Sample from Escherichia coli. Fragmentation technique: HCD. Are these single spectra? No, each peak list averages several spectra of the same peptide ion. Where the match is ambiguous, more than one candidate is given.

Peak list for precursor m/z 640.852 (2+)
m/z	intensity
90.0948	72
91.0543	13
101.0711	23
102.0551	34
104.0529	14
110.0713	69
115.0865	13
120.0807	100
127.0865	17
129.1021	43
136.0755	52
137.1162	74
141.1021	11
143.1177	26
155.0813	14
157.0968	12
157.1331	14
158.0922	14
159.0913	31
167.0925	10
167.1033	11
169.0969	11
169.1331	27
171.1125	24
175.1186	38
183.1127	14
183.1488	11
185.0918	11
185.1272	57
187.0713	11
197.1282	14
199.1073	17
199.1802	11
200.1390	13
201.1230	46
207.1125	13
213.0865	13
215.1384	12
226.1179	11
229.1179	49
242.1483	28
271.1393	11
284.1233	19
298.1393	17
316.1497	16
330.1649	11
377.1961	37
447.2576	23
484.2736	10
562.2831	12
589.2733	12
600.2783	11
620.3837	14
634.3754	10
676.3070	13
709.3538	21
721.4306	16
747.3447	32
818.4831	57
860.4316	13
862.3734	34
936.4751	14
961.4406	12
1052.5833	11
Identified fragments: 185.1272 [y1] | 242.1483 [y2] | 484.2736 [y4] | 620.3837 [y5] | 721.4306 [y6] | 818.4831 [y7] | 1052.5833 [y9] | 229.1179 [b2] | 316.1497 [b3] | 298.1393 [b3-H2O] | 201.1230 [a2] | 102.0551 [imm. E] | 120.0807 [imm. F]
ID: VESFPTK[Label:13C(6)15N(2)]IEGR[Label:13C(6)15N(4)]
Probability correct: 0.99
Modifications: a heavy SILAC label on K7 and a heavy SILAC label on R11
Theoretical neutral mass: 1279.6891 Da
Protein: Translation initiation factor IF-3 (infC, P0A707)
Species: Escherichia coli